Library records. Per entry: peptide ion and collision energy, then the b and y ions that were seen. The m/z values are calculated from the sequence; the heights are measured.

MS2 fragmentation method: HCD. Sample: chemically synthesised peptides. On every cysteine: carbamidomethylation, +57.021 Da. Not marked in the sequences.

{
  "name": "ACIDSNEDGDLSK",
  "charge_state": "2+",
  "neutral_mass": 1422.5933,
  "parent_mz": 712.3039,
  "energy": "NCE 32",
  "Mz": [147.113, 232.075, 234.145, 345.159, 347.229, 460.186, 462.256, 519.277, 634.304, 676.785, 763.347, 790.304, 877.390, 964.422, 1079.449, 1192.533],
  "abundance": [6, 100, 13, 7, 12, 4, 7, 29, 35, 2, 11, 2, 12, 32, 61, 39],
  "ion": ["y1", "b2", "y2", "b3", "y3", "b4", "y4", "y5", "y6", "y12^2", "y7", "b7", "y8", "y9", "y10", "y11"]
}

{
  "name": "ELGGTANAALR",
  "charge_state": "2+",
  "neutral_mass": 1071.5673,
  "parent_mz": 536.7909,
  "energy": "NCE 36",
  "Mz": [175.119, 243.134, 288.203, 359.240, 430.277, 544.320, 615.357, 716.405, 773.426, 830.448, 943.532],
  "abundance": [19, 6, 7, 14, 20, 41, 42, 14, 16, 100, 2],
  "ion": ["y1", "b2", "y2", "y3", "y4", "y5", "y6", "y7", "y8", "y9", "y10"]
}

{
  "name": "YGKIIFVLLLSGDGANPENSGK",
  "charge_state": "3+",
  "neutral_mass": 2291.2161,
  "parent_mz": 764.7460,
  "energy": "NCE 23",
  "Mz": [147.113, 204.134, 291.166, 316.156, 349.187, 373.177, 405.209, 411.250, 467.792, 523.231, 524.334, 566.747, 575.355, 580.876, 623.289, 624.392, 631.305, 679.831, 710.416, 722.424, 736.373, 745.348, 774.445, 816.385, 821.492, 831.467, 873.406, 934.576, 988.433, 1045.454, 1047.660, 1132.487, 1160.744, 1245.571],
  "abundance": [11, 11, 17, 11, 6, 11, 11, 6, 33, 6, 78, 28, 17, 39, 22, 28, 100, 11, 11, 11, 11, 56, 11, 17, 44, 33, 44, 72, 33, 83, 67, 94, 17, 22],
  "ion": ["y1", "y2", "y3", "y6^2", "b3", "y7^2", "y4", "b7^2", "b8^2", "y11^2", "b9^2", "y12^2", "b5", "b10^2", "y13^2", "b11^2", "y6", "y14^2", "b13^2", "b6", "y15^2", "y7", "b15^2", "y8", "b7", "b16^2", "y9", "b8", "y10", "y11", "b9", "y12", "b10", "y13"]
}

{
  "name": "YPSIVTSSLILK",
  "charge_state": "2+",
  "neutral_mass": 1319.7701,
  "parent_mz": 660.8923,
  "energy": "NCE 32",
  "Mz": [147.113, 260.197, 261.123, 348.155, 373.281, 430.776, 461.239, 486.365, 560.308, 573.397, 579.361, 660.429, 748.388, 761.477, 835.420, 860.545, 948.504, 973.629, 1060.661, 1157.714],
  "abundance": [22, 33, 39, 29, 15, 1, 10, 6, 7, 10, 79, 25, 1, 81, 3, 100, 6, 31, 80, 13],
  "ion": ["y1", "y2", "b2", "b3", "y3", "y8^2", "b4", "y4", "b5", "y5", "y11^2", "y6", "b7", "y7", "b8", "y8", "b9", "y9", "y10", "y11"]
}

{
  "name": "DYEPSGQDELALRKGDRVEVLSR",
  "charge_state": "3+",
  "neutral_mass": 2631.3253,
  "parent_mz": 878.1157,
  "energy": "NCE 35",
  "Mz": [175.119, 262.151, 279.098, 375.235, 408.140, 429.761, 474.303, 515.786, 579.833, 603.346, 702.414, 714.426, 749.944, 806.486, 858.516, 871.008, 928.521, 992.550, 1021.061, 1064.577, 1113.104],
  "abundance": [55, 6, 100, 4, 16, 73, 18, 8, 16, 6, 18, 2, 2, 8, 10, 26, 2, 2, 4, 6, 24],
  "ion": ["y1", "y2", "b2", "y3", "b3", "y7^2", "y4", "y9^2", "y10^2", "y5", "y6", "y12^2", "y13^2", "y14^2", "y7", "y15^2", "y16^2", "y17^2", "y18^2", "y19^2", "y20^2"]
}

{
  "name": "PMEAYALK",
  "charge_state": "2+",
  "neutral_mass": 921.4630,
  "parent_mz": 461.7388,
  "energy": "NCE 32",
  "Mz": [147.113, 229.101, 260.197, 331.234, 358.143, 429.180, 494.297, 565.334, 592.244, 663.281, 694.377, 825.417],
  "abundance": [55, 34, 31, 28, 25, 24, 19, 31, 12, 14, 87, 100],
  "ion": ["y1", "b2", "y2", "y3", "b3", "b4", "y4", "y5", "b5", "b6", "y6", "y7"]
}

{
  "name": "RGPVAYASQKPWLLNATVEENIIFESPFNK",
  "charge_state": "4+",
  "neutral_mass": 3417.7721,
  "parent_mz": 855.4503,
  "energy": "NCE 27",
  "Mz": [147.113, 261.156, 358.198, 408.224, 410.251, 434.714, 481.288, 491.256, 505.277, 529.791, 561.311, 584.990, 592.309, 618.672, 644.352, 671.357, 694.709, 715.389, 721.352, 727.899, 737.723, 775.738, 784.441, 802.421, 813.432, 830.441, 841.462, 868.420, 869.438, 876.981, 927.505, 930.479, 977.039, 981.504, 1004.526, 1041.560, 1058.574, 1091.563, 1094.588, 1106.081, 1163.103, 1208.631, 1219.645, 1276.187, 1337.674, 1457.759, 1466.716, 1567.874],
  "abundance": [9, 13, 2, 5, 4, 2, 4, 5, 58, 4, 5, 9, 53, 15, 8, 6, 3, 9, 38, 21, 3, 5, 23, 5, 47, 2, 11, 96, 43, 24, 31, 15, 40, 100, 2, 26, 9, 2, 9, 16, 68, 12, 29, 7, 4, 2, 7, 2],
  "ion": ["y1", "y2", "b7^2", "y3", "b4", "y7^2", "b5", "y8^2", "y4", "b10^2", "b15^3", "b16^3", "y5", "b17^3", "b6", "b12^2", "b19^3", "b7", "y6", "b13^2", "b20^3", "b21^3", "b14^2", "b8", "b22^3", "y21^3", "b15^2", "y7", "y15^2", "b16^2", "b17^2", "b9", "b18^2", "y8", "b27^3", "b19^2", "b10", "b29^3", "y9", "b20^2", "b21^2", "y10", "b22^2", "b23^2", "y11", "b26^2", "y12", "b14"]
}

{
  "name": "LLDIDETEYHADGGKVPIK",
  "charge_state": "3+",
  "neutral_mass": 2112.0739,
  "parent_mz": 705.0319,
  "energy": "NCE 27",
  "Mz": [147.113, 227.175, 342.202, 357.250, 455.286, 456.318, 511.293, 570.313, 592.825, 657.346, 698.456, 699.356, 707.870, 772.391, 813.483, 829.905, 884.520, 886.447, 927.449, 943.960, 1000.502, 1021.579, 1184.642],
  "abundance": [3, 26, 28, 18, 2, 2, 2, 1, 4, 3, 4, 3, 9, 11, 2, 42, 4, 21, 1, 100, 15, 4, 2],
  "ion": ["y1", "b2", "b3", "y3", "b4", "y4", "y10^2", "b5", "y11^2", "y12^2", "y7", "b6", "y13^2", "y14^2", "y8", "y15^2", "y9", "y16^2", "b17^2", "y17^2", "y18^2", "y10", "y11"]
}

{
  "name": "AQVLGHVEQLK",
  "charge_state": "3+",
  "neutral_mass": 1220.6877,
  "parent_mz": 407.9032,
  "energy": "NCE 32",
  "Mz": [147.113, 200.103, 260.197, 299.171, 308.687, 377.216, 388.255, 405.727, 462.269, 511.803, 517.298, 616.366, 753.425, 810.447, 923.531],
  "abundance": [56, 83, 26, 5, 2, 95, 14, 100, 63, 17, 44, 59, 11, 46, 10],
  "ion": ["y1", "b2", "y2", "b3", "y5^2", "y6^2", "y3", "y7^2", "y8^2", "y9^2", "y4", "y5", "y6", "y7", "y8"]
}

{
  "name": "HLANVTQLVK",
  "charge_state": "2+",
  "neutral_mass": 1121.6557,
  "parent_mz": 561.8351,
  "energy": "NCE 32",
  "Mz": [147.113, 246.181, 251.150, 318.677, 322.187, 359.265, 382.706, 436.230, 439.248, 487.324, 535.299, 588.372, 636.346, 687.440, 764.405, 801.483, 872.520, 877.489, 976.557, 985.604],
  "abundance": [28, 19, 100, 7, 6, 10, 5, 6, 5, 5, 15, 11, 6, 5, 30, 12, 78, 23, 6, 26],
  "ion": ["y1", "y2", "b2", "b6^2", "b3", "y3", "b7^2", "b4", "b8^2", "y4", "b5", "y5", "b6", "y6", "b7", "y7", "y8", "b8", "b9", "y9"]
}

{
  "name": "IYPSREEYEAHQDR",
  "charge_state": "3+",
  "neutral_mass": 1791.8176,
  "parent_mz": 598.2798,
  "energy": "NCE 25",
  "Mz": [175.119, 277.155, 313.654, 555.263, 626.300, 710.316, 758.842, 840.374],
  "abundance": [2, 6, 2, 2, 2, 1, 100, 10],
  "ion": ["y1", "b2", "y5^2", "y4", "y5", "y11^2", "y12^2", "y13^2"]
}

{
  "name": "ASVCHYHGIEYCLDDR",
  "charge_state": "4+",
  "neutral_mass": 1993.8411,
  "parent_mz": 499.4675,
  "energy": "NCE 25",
  "Mz": [159.076, 175.119, 259.632, 290.146, 339.647, 385.506, 405.173, 456.693, 513.235, 518.257, 542.242, 577.756, 612.931, 641.942, 659.288, 678.288, 739.303, 841.351, 855.357, 1025.462, 1154.505],
  "abundance": [2, 11, 6, 41, 6, 2, 93, 7, 11, 85, 2, 100, 2, 2, 79, 13, 30, 2, 3, 3, 3],
  "ion": ["b2", "y1", "y4^2", "y2", "y5^2", "b10^3", "y3", "b8^2", "b9^2", "y4", "y8^2", "b10^2", "y14^3", "y15^3", "b11^2", "y5", "b12^2", "y6", "b7", "b9", "b10"]
}